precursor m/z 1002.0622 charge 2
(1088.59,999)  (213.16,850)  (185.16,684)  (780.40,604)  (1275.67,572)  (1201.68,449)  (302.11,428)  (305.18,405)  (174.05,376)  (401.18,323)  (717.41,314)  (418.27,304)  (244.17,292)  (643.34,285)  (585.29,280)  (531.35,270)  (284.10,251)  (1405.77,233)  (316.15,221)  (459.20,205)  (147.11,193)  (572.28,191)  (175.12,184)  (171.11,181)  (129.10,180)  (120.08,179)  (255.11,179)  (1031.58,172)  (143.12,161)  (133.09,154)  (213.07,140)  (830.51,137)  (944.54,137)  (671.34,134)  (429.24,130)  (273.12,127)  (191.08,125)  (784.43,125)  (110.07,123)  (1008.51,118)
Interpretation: VLIGGGTGFIGSNLGELLGTK, secure, 99%
Mods: none | Calculated mass: 2002.1099 Da | Bond coverage: 11 of 20 | Measured neutral mass: 2002.110 Da | Order taken from the database: V1-L2, I3-T7, G8-F9, N13-L14, G15-E16, G19-T20
Peaks accounted for: immonium F 120.08, y(1)-H2O 129.10, int(IG-CO) 143.12, y(1) 147.11, int(IG) 171.11, a(2) 185.16, b(2) 213.16, int(GGGT) 273.12, y(3) 305.18, y(4) 418.27, y(5) 531.35, y(7) 717.41, b(9)-H2O 784.43, y(9) 944.54, y(10) 1031.58, y(11) 1088.59, y(12) 1201.68, y(14) 1405.77

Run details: The study's record names Spodoptera frugiperda and Trichoplusia ni. The sample: strain: Sf21; material: cells; extract: tryptic peptides, high pH reversed-phase prefractionated; method: MaxQuant Andromeda peak list, HCD FTMS. Digested with trypsin. Where isotope peaks gave a fragment's charge, it was converted to its singly charged m/z.